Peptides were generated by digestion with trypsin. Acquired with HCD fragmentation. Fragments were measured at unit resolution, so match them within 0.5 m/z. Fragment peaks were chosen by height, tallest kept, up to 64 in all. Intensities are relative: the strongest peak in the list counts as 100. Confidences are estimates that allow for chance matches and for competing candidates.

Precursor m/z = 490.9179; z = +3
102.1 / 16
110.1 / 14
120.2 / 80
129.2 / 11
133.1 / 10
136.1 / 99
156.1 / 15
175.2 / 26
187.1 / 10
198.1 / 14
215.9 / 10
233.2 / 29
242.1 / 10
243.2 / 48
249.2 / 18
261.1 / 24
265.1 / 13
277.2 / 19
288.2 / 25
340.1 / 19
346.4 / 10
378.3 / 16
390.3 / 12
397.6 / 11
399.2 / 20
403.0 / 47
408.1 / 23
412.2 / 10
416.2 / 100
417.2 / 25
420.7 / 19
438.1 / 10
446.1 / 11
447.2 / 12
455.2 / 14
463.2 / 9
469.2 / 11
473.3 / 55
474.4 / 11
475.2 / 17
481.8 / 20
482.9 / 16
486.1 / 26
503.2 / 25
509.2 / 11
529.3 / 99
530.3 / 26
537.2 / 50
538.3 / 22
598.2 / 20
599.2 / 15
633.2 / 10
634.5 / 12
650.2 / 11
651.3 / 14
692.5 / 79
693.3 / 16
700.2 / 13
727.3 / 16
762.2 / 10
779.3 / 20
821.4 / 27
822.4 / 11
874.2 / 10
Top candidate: (cam)-ANPYFEYLQIR
Reliability: leaning
Precursor neutral mass: 1469.732 Da
Fragment assignments: 120.2 imm F, 136.1 imm Y, 175.2 y1, 243.2 b2, 288.2 y2, 340.1 b3, 390.3 b6^2, 399.2 y3-17, 416.2 y3, 417.2 y3 13C, 475.2 a4, 486.1 b4-17, 503.2 b4, 529.3 y4, 530.3 y4 13C, 692.5 y5, 693.3 y5 13C, 779.3 b6, 821.4 y6, 822.4 y6 13C